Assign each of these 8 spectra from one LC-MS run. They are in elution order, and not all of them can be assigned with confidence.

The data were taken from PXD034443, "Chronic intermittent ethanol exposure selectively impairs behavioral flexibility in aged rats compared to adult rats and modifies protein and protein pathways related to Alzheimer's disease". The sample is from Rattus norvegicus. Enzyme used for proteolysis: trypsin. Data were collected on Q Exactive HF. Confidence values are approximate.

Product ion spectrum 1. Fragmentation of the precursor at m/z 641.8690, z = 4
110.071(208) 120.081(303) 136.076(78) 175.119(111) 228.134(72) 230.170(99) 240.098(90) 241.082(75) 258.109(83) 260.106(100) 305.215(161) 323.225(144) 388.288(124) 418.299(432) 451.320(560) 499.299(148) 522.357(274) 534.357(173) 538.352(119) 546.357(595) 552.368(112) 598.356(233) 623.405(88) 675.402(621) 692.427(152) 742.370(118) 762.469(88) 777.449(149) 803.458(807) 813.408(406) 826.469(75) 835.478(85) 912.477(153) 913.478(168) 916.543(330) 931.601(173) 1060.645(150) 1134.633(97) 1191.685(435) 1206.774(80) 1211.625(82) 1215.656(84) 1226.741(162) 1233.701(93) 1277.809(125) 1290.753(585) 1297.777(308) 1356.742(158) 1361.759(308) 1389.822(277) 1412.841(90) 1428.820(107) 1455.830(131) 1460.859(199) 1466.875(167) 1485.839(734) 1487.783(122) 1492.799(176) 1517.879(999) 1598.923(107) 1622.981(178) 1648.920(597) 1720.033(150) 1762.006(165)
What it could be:
#1 (tmtpro)-LQEQLMGAVVMEK(tmtpro)PNIR [very high]
Elemental formula: C100[13C]14H196N26[15N]4O31S2
Calculated monoisotopic mass: 2563.4475 Da
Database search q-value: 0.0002
Marked peaks:
110.071(208)(n/a) 120.081(303)(n/a) 136.076(78)(n/a) 175.119(111)(y1) 228.134(72)(internal NI) 230.170(99)(n/a) 240.098(90)(internal QE-H2O) 241.082(75)(n/a) 258.109(83)(internal QE) 260.106(100)(internal MGA) 305.215(161)(tag ion) 323.225(144)(n/a) 388.288(124)(n/a) 418.299(432)(b1) 451.320(560)(n/a) 499.299(148)(y4) 522.357(274)(n/a) 534.357(173)(n/a) 538.352(119)(n/a) 546.357(595)(b2) 552.368(112)(n/a) 598.356(233)(n/a) 623.405(88)(n/a) 675.402(621)(b3) 692.427(152)(n/a) 742.370(118)(n/a) 762.469(88)(n/a) 777.449(149)(n/a) 803.458(807)(b4) 813.408(406)(n/a) 826.469(75)(n/a) 835.478(85)(n/a) 912.477(153)(n/a) 913.478(168)(n/a) 916.543(330)(b5) 931.601(173)(y5) 1060.645(150)(y6) 1134.633(97)(n/a) 1191.685(435)(y7) 1206.774(80)(n/a) 1211.625(82)(n/a) 1215.656(84)(n/a) 1226.741(162)(n/a) 1233.701(93)(n/a) 1277.809(125)(n/a) 1290.753(585)(y8) 1297.777(308)(n/a) 1356.742(158)(b10-NH3) 1361.759(308)(n/a) 1389.822(277)(y9) 1412.841(90)(n/a) 1428.820(107)(n/a) 1455.830(131)(n/a) 1460.859(199)(y10) 1466.875(167)(n/a) 1485.839(734)(n/a) 1487.783(122)(b11-NH3) 1492.799(176)(n/a) 1517.879(999)(y11) 1598.923(107)(n/a) 1622.981(178)(n/a) 1648.920(597)(y12) 1720.033(150)(n/a) 1762.006(165)(y13)

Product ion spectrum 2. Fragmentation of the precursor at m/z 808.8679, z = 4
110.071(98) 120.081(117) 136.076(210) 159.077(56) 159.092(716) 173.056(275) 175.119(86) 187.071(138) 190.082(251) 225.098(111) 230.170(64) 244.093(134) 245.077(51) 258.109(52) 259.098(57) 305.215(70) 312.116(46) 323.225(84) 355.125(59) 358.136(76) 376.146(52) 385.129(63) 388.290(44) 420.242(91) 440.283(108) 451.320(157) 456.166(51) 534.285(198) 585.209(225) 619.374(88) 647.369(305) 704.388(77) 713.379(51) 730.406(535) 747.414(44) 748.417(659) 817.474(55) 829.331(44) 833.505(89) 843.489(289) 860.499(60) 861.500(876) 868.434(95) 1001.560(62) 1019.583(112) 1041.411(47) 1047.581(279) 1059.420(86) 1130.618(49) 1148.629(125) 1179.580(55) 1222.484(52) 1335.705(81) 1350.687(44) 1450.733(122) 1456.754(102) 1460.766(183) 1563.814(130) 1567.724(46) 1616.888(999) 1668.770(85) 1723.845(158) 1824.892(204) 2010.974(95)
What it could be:
#1 (tmtpro)-SHC(cam)AEPFTEYWTC(cam)LDYSSMQLFR [low]
Marked peaks:
110.071(98)(immonium H) 120.081(117)(immonium F) 136.076(210)(immonium Y) 159.077(56)(n/a) 159.092(716)(immonium W) 173.056(275)(n/a) 175.119(86)(y1) 187.071(138)(n/a) 190.082(251)(n/a) 225.098(111)(n/a) 230.170(64)(n/a) 244.093(134)(n/a) 245.077(51)(n/a) 258.109(52)(n/a) 259.098(57)(n/a) 305.215(70)(tag ion) 312.116(46)(n/a) 323.225(84)(n/a) 355.125(59)(n/a) 358.136(76)(n/a) 376.146(52)(n/a) 385.129(63)(n/a) 388.290(44)(n/a) 420.242(91)(n/a) 440.283(108)(n/a) 451.320(157)(n/a) 456.166(51)(n/a) 534.285(198)(n/a) 585.209(225)(n/a) 619.374(88)(n/a) 647.369(305)(n/a) 704.388(77)(n/a) 713.379(51)(n/a) 730.406(535)(n/a) 747.414(44)(n/a) 748.417(659)(n/a) 817.474(55)(n/a) 829.331(44)(n/a) 833.505(89)(n/a) 843.489(289)(n/a) 860.499(60)(n/a) 861.500(876)(n/a) 868.434(95)(y7) 1001.560(62)(n/a) 1019.583(112)(n/a) 1041.411(47)(n/a) 1047.581(279)(n/a) 1059.420(86)(n/a) 1130.618(49)(n/a) 1148.629(125)(n/a) 1179.580(55)(n/a) 1222.484(52)(n/a) 1335.705(81)(n/a) 1350.687(44)(n/a) 1450.733(122)(n/a) 1456.754(102)(n/a) 1460.766(183)(n/a) 1563.814(130)(n/a) 1567.724(46)(n/a) 1616.888(999)(n/a) 1668.770(85)(n/a) 1723.845(158)(n/a) 1824.892(204)(n/a) 2010.974(95)(n/a)

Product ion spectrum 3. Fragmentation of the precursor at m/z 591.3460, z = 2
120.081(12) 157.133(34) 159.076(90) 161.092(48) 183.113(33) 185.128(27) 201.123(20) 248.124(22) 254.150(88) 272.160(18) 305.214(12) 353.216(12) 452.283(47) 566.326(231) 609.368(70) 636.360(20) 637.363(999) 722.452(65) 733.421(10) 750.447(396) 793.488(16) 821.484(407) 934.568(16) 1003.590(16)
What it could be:
#1 (tmtpro)-FNAIALSAA [very high]
Elemental formula: C48[13C]7H89N11[15N]2O15
Calculated monoisotopic mass: 1180.6777 Da
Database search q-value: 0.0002
Marked peaks:
120.081(12)(immonium F) 157.133(34)(internal AI-CO) 159.076(90)(internal SA) 161.092(48)(y2) 183.113(33)(internal LS-H2O) 185.128(27)(internal AI) 201.123(20)(internal LS) 248.124(22)(y3) 254.150(88)(internal ALS-H2O) 272.160(18)(internal ALS) 305.214(12)(tag ion) 353.216(12)(n/a) 452.283(47)(b1) 566.326(231)(b2) 609.368(70)(a3) 636.360(20)(n/a) 637.363(999)(b3) 722.452(65)(a4) 733.421(10)(b4-NH3) 750.447(396)(b4) 793.488(16)(a5) 821.484(407)(b5) 934.568(16)(b6) 1003.590(16)(b7-H2O)

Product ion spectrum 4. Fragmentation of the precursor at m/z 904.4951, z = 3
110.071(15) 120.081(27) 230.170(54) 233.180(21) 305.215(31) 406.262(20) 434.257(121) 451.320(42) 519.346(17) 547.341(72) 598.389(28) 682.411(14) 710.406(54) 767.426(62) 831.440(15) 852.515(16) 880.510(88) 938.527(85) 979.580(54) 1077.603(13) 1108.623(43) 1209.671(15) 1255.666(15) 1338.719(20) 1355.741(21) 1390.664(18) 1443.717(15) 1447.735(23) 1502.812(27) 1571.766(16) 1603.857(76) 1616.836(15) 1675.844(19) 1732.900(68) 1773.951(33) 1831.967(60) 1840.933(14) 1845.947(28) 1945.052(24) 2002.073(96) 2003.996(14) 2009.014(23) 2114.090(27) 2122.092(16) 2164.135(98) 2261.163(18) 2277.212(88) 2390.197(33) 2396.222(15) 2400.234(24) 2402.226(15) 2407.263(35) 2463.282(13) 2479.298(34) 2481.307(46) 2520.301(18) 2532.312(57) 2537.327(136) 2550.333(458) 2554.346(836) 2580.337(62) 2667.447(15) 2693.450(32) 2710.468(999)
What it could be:
#1 (tmtpro)-EIYGLVETFNFRPNEFK(tmtpro) [very high]
Elemental formula: C115[13C]14H193N25[15N]4O34
Calculated monoisotopic mass: 2710.4616 Da
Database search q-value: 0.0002
Marked peaks:
110.071(15)(n/a) 120.081(27)(immonium F) 230.170(54)(n/a) 233.180(21)(n/a) 305.215(31)(tag ion) 406.262(20)(a1) 434.257(121)(b1) 451.320(42)(y1) 519.346(17)(a2) 547.341(72)(b2) 598.389(28)(y2) 682.411(14)(a3) 710.406(54)(b3) 767.426(62)(b4) 831.440(15)(n/a) 852.515(16)(a5) 880.510(88)(b5) 938.527(85)(y5) 979.580(54)(b6) 1077.603(13)(y6-NH3) 1108.623(43)(b7) 1209.671(15)(b8) 1255.666(15)(n/a) 1338.719(20)(b9-H2O) 1355.741(21)(y8) 1390.664(18)(n/a) 1443.717(15)(n/a) 1447.735(23)(n/a) 1502.812(27)(y9) 1571.766(16)(n/a) 1603.857(76)(y10) 1616.836(15)(n/a) 1675.844(19)(n/a) 1732.900(68)(y11) 1773.951(33)(b12) 1831.967(60)(y12) 1840.933(14)(n/a) 1845.947(28)(n/a) 1945.052(24)(y13) 2002.073(96)(y14) 2003.996(14)(n/a) 2009.014(23)(n/a) 2114.090(27)(b15) 2122.092(16)(n/a) 2164.135(98)(n/a) 2261.163(18)(b16) 2277.212(88)(n/a) 2390.197(33)(n/a) 2396.222(15)(n/a) 2400.234(24)(n/a) 2402.226(15)(n/a) 2407.263(35)(n/a) 2463.282(13)(n/a) 2479.298(34)(n/a) 2481.307(46)(n/a) 2520.301(18)(n/a) 2532.312(57)(n/a) 2537.327(136)(n/a) 2550.333(458)(n/a) 2554.346(836)(n/a) 2580.337(62)(n/a) 2667.447(15)(n/a) 2693.450(32)(n/a) 2710.468(999)(n/a)

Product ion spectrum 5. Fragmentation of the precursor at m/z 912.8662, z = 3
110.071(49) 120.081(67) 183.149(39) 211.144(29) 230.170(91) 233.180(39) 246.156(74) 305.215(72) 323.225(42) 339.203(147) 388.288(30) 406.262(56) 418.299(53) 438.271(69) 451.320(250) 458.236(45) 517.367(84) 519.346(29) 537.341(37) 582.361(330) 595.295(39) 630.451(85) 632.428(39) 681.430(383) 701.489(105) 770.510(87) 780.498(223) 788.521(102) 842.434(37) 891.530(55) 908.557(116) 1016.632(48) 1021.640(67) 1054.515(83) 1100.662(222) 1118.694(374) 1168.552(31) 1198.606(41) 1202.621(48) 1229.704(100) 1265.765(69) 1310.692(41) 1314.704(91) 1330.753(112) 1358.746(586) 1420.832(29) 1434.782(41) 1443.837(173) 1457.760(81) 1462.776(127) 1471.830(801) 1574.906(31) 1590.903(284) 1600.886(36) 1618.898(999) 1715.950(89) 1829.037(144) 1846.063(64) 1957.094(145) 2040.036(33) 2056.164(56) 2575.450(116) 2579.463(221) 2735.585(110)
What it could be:
#1 (tmtpro)-TFK(tmtpro)DEELFPLQVVMK(tmtpro) [very high]
Elemental formula: C109[13C]21H209N21[15N]6O33S
Calculated monoisotopic mass: 2735.5753 Da
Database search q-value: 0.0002
Marked peaks:
110.071(49)(n/a) 120.081(67)(immonium F) 183.149(39)(internal PL-CO) 211.144(29)(internal PL) 230.170(91)(n/a) 233.180(39)(n/a) 246.156(74)(n/a) 305.215(72)(tag ion) 323.225(42)(n/a) 339.203(147)(internal PLQ) 388.288(30)(n/a) 406.262(56)(b1) 418.299(53)(n/a) 438.271(69)(internal PLQV) 451.320(250)(y1) 458.236(45)(n/a) 517.367(84)(n/a) 519.346(29)(n/a) 537.341(37)(internal PLQVV) 582.361(330)(y2) 595.295(39)(n/a) 630.451(85)(n/a) 632.428(39)(n/a) 681.430(383)(y3) 701.489(105)(n/a) 770.510(87)(n/a) 780.498(223)(y4) 788.521(102)(n/a) 842.434(37)(n/a) 891.530(55)(y5-NH3) 908.557(116)(y5) 1016.632(48)(n/a) 1021.640(67)(y6) 1054.515(83)(n/a) 1100.662(222)(b4) 1118.694(374)(y7) 1168.552(31)(n/a) 1198.606(41)(n/a) 1202.621(48)(n/a) 1229.704(100)(b5) 1265.765(69)(y8) 1310.692(41)(n/a) 1314.704(91)(n/a) 1330.753(112)(a6) 1358.746(586)(b6) 1420.832(29)(n/a) 1434.782(41)(n/a) 1443.837(173)(a7) 1457.760(81)(n/a) 1462.776(127)(n/a) 1471.830(801)(b7) 1574.906(31)(n/a) 1590.903(284)(a8) 1600.886(36)(b8-H2O) 1618.898(999)(b8) 1715.950(89)(b9) 1829.037(144)(b10) 1846.063(64)(n/a) 1957.094(145)(b11) 2040.036(33)(n/a) 2056.164(56)(b12) 2575.450(116)(n/a) 2579.463(221)(n/a) 2735.585(110)(n/a)

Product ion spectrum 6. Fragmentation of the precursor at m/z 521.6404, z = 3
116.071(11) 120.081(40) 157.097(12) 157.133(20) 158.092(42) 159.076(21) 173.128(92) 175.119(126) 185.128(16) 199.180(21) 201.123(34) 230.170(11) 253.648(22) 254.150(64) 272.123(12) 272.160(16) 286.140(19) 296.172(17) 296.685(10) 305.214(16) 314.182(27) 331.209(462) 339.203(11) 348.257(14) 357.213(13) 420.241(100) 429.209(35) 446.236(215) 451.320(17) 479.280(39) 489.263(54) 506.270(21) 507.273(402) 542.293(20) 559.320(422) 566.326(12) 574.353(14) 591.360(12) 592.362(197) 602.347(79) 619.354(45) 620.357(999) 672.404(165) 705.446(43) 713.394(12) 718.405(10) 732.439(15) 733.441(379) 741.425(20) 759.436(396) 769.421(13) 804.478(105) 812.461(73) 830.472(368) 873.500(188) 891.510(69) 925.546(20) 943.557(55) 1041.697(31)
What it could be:
#1 (tmtpro)-DSLLASLLDGVR [very high]
Elemental formula: C62[13C]7H120N16[15N]2O22
Calculated monoisotopic mass: 1561.9000 Da
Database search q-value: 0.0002
Marked peaks:
116.071(11)(n/a) 120.081(40)(n/a) 157.097(12)(internal GV) 157.133(20)(internal LA-CO) 158.092(42)(y1-NH3) 159.076(21)(internal AS) 173.128(92)(internal SL-CO) 175.119(126)(y1) 185.128(16)(internal LA) 199.180(21)(n/a) 201.123(34)(internal SL) 230.170(11)(n/a) 253.648(22)(n/a) 254.150(64)(internal LAS-H2O) 272.123(12)(internal DGV) 272.160(16)(internal LAS) 286.140(19)(internal LDG) 296.172(17)(n/a) 296.685(10)(n/a) 305.214(16)(tag ion) 314.182(27)(y3-NH3) 331.209(462)(y3) 339.203(11)(n/a) 348.257(14)(n/a) 357.213(13)(n/a) 420.241(100)(b1) 429.209(35)(y4-NH3) 446.236(215)(y4) 451.320(17)(n/a) 479.280(39)(a2) 489.263(54)(b2-H2O) 506.270(21)(n/a) 507.273(402)(b2) 542.293(20)(y5-NH3) 559.320(422)(y5) 566.326(12)(n/a) 574.353(14)(n/a) 591.360(12)(n/a) 592.362(197)(a3) 602.347(79)(b3-H2O) 619.354(45)(n/a) 620.357(999)(b3) 672.404(165)(y6) 705.446(43)(a4) 713.394(12)(n/a) 718.405(10)(n/a) 732.439(15)(n/a) 733.441(379)(b4) 741.425(20)(y7-H2O) 759.436(396)(y7) 769.421(13)(n/a) 804.478(105)(b5) 812.461(73)(y8-H2O) 830.472(368)(y8) 873.500(188)(b6-H2O) 891.510(69)(b6) 925.546(20)(y9-H2O) 943.557(55)(y9) 1041.697(31)(n/a)

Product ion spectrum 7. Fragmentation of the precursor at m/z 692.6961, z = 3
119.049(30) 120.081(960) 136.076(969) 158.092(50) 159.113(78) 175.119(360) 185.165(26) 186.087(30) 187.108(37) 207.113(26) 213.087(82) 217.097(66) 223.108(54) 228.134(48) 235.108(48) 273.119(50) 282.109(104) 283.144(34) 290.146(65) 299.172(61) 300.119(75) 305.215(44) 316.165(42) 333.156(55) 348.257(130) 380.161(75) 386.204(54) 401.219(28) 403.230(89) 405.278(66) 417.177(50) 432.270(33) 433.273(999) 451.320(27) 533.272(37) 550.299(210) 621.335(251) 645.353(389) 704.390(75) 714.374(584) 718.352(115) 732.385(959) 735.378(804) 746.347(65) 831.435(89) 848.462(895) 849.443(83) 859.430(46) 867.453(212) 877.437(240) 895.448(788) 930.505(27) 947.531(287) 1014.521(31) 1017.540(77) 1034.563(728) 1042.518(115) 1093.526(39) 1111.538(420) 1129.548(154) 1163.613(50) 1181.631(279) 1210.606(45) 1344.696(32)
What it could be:
#1 (tmtpro)-QPDSYFSVLNAFLDR [very high]
Elemental formula: C89[13C]7H143N21[15N]2O28
Calculated monoisotopic mass: 2075.0648 Da
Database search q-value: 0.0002
Marked peaks:
119.049(30)(n/a) 120.081(960)(immonium F) 136.076(969)(immonium Y) 158.092(50)(y1-NH3) 159.113(78)(internal SV-CO) 175.119(360)(y1) 185.165(26)(n/a) 186.087(30)(internal NA) 187.108(37)(internal SV) 207.113(26)(internal FS-CO) 213.087(82)(internal PD) 217.097(66)(internal FS-H2O) 223.108(54)(n/a) 228.134(48)(internal LN) 235.108(48)(internal FS) 273.119(50)(y2-NH3) 282.109(104)(internal PDS-H2O) 283.144(34)(n/a) 290.146(65)(y2) 299.172(61)(internal LNA) 300.119(75)(internal PDS) 305.215(44)(tag ion) 316.165(42)(n/a) 333.156(55)(internal NAF) 348.257(130)(n/a) 380.161(75)(n/a) 386.204(54)(y3-NH3) 401.219(28)(n/a) 403.230(89)(y3) 405.278(66)(a1) 417.177(50)(n/a) 432.270(33)(n/a) 433.273(999)(b1) 451.320(27)(n/a) 533.272(37)(y4-NH3) 550.299(210)(y4) 621.335(251)(y5) 645.353(389)(b3) 704.390(75)(a4) 714.374(584)(b4-H2O) 718.352(115)(y6-NH3) 732.385(959)(b4) 735.378(804)(y6) 746.347(65)(n/a) 831.435(89)(y7-NH3) 848.462(895)(y7) 849.443(83)(n/a) 859.430(46)(n/a) 867.453(212)(a5) 877.437(240)(b5-H2O) 895.448(788)(b5) 930.505(27)(y8-NH3) 947.531(287)(y8) 1014.521(31)(a6) 1017.540(77)(y9-NH3) 1034.563(728)(y9) 1042.518(115)(b6) 1093.526(39)(n/a) 1111.538(420)(b7-H2O) 1129.548(154)(b7) 1163.613(50)(y10-H2O) 1181.631(279)(y10) 1210.606(45)(b8-H2O) 1344.696(32)(y11)

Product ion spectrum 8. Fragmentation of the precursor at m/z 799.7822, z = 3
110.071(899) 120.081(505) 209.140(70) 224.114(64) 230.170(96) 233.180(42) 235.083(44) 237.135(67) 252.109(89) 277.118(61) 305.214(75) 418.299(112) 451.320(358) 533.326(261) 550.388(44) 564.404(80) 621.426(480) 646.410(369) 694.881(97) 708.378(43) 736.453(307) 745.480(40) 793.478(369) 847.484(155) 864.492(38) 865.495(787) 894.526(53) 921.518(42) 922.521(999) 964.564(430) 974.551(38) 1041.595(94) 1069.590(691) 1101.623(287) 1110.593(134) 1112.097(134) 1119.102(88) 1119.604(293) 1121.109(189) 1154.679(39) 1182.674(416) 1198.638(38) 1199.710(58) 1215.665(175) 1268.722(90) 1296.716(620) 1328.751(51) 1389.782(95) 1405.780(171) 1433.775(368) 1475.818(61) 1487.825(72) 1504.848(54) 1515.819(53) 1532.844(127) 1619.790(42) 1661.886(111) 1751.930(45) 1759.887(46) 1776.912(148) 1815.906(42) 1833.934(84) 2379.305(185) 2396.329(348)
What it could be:
#1 (tmtpro)-LDIFEFLNHVEDGLK(tmtpro) [very high]
Elemental formula: C99[13C]14H175N21[15N]4O31
Calculated monoisotopic mass: 2396.3237 Da
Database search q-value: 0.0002
Marked peaks:
110.071(899)(immonium H) 120.081(505)(immonium F) 209.140(70)(internal HV-CO) 224.114(64)(internal NH-CO) 230.170(96)(n/a) 233.180(42)(n/a) 235.083(44)(n/a) 237.135(67)(internal HV) 252.109(89)(internal NH) 277.118(61)(internal FE) 305.214(75)(tag ion) 418.299(112)(b1) 451.320(358)(y1) 533.326(261)(b2) 550.388(44)(n/a) 564.404(80)(y2) 621.426(480)(y3) 646.410(369)(b3) 694.881(97)(n/a) 708.378(43)(n/a) 736.453(307)(y4) 745.480(40)(n/a) 793.478(369)(b4) 847.484(155)(y5-H2O) 864.492(38)(n/a) 865.495(787)(y5) 894.526(53)(a5) 921.518(42)(n/a) 922.521(999)(b5) 964.564(430)(y6) 974.551(38)(n/a) 1041.595(94)(a6) 1069.590(691)(b6) 1101.623(287)(y7) 1110.593(134)(n/a) 1112.097(134)(n/a) 1119.102(88)(n/a) 1119.604(293)(n/a) 1121.109(189)(n/a) 1154.679(39)(a7) 1182.674(416)(b7) 1198.638(38)(y8-NH3) 1199.710(58)(n/a) 1215.665(175)(y8) 1268.722(90)(a8) 1296.716(620)(b8) 1328.751(51)(y9) 1389.782(95)(n/a) 1405.780(171)(a9) 1433.775(368)(b9) 1475.818(61)(y10) 1487.825(72)(n/a) 1504.848(54)(a10) 1515.819(53)(b10-NH3) 1532.844(127)(b10) 1619.790(42)(n/a) 1661.886(111)(b11) 1751.930(45)(y12) 1759.887(46)(b12-NH3) 1776.912(148)(b12) 1815.906(42)(n/a) 1833.934(84)(b13) 2379.305(185)(n/a) 2396.329(348)(n/a)